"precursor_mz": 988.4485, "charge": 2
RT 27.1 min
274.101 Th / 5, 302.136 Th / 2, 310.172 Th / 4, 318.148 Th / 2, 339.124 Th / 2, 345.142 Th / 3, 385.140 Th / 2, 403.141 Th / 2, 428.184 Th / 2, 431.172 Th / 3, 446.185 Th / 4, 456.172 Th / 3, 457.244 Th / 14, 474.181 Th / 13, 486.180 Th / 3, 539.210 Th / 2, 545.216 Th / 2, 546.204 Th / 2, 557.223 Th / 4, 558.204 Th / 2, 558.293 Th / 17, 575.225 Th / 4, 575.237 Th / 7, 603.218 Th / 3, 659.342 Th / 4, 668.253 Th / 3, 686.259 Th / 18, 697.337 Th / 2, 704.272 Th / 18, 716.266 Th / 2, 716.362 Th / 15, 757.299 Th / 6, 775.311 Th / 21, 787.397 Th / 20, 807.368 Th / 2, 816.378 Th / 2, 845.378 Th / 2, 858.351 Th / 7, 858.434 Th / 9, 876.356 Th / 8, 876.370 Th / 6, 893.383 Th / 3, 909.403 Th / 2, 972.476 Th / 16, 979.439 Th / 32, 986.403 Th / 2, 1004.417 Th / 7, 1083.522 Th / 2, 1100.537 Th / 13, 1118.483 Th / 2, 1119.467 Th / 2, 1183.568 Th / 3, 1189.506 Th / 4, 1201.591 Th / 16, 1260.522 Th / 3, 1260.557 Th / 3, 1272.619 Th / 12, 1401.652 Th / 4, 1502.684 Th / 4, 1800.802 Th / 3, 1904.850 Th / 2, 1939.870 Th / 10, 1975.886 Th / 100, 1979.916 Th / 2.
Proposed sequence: ASDAETEATQNAAGTTFYK
ID confidence: firm, 99%
Mods: none
Precursor error: +0.9 ppm
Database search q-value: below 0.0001
Explained peaks:
274.101  b3
302.136  internal-AET
310.172  y2
345.142  b4
446.185  a5
456.172  b5-18
457.244  y3
474.181  b5
557.223  b6-18
558.293  y4
575.237  b6
659.342  y5
686.259  b7-18
704.272  b7
716.362  y6
757.299  b8-18
775.311  b8
787.397  y7
807.368  y15-18^2
816.378  y15^2
858.351  b9-18
858.434  y8
876.356  b9
909.403  y17^2
972.476  y9
979.439  prec-18^2
986.403  b10-18
1004.417  b10
1083.522  y10-17
1100.537  y10
1183.568  y11-18
1189.506  b12
1201.591  y11
1260.522  b13
1272.619  y12
1401.652  y13
1800.802  y17-17
1904.850  y18
1975.886  prec

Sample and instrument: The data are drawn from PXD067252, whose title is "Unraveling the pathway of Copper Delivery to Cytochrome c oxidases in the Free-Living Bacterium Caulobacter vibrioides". In terms of species, the sample is from Caulobacter vibrioides NA1000. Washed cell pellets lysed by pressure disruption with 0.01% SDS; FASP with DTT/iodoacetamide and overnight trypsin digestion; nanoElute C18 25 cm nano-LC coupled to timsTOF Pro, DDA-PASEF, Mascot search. Recorded for this sample: strain: NA1000; material: whole cells. The proteins underwent trypsin digestion. Which instrument? timsTOF Pro.